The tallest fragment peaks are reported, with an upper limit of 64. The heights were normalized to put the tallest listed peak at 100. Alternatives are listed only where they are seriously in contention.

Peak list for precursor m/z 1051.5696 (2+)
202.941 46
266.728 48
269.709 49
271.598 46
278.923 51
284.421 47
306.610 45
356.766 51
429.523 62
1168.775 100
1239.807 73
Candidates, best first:
  LNDC[Carbamidomethyl]SC[Carbamidomethyl]LASQAILLGILLK | toss-up
Measured neutral mass: 2101.125 Da
Matched peaks:
ion	m/z
y_11	1168.775
y_12	1239.807

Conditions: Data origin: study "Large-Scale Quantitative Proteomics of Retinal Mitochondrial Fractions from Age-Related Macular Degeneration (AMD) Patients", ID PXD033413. Sample from Homo sapiens. Experimental condition: material: retinal pigment epithelium, organelle-enriched fraction; clinical group: no AMD (Minnesota Grading System stage 1). Proteins were subjected to digestion with trypsin. These spectra were measured on Orbitrap Fusion Lumos.